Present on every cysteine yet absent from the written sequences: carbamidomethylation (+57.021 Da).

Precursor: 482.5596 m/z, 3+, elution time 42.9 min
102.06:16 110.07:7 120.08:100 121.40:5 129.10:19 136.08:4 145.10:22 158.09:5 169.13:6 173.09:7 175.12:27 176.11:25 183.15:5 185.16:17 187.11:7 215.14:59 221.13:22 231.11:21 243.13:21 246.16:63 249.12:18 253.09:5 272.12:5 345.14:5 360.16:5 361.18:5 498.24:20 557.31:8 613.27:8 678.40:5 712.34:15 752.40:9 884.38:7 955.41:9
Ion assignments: 120.08 [F immonium]; 246.16 [y2]; 215.14 [a2]; 175.12 [y1]; 145.10 [internal TA-CO]; 221.13 [internal FT-CO]; 231.11 [internal FT-H2O]; 243.13 [b2]; 498.24 [y4]; 249.12 [internal FT]; 102.06 [E immonium]; 712.34 [y6]; 955.41 [y9]; 613.27 [y5]; 884.38 [y8]; 173.09 [internal TA]; 110.07 [H immonium]; 158.09 [y1-NH3]; 361.18 [y3]; 272.12 [internal GDV]; 253.09 [internal DH]
Leading candidate: LEFTAGDVDHDAR [almost certain, 99%]
Share of listed intensity explained: 79%
Precursor neutral mass: 1444.657 Da
Order not fixed by the main ion series: L1-E2, F3-T4, G6-D7

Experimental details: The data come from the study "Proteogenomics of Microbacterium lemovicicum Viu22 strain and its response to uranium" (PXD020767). The sample was obtained from Microbacterium sp. LEw-1055. Sample conditions: strain: Viu22. The sample was digested using trypsin. Spectra were acquired on Q Exactive HF.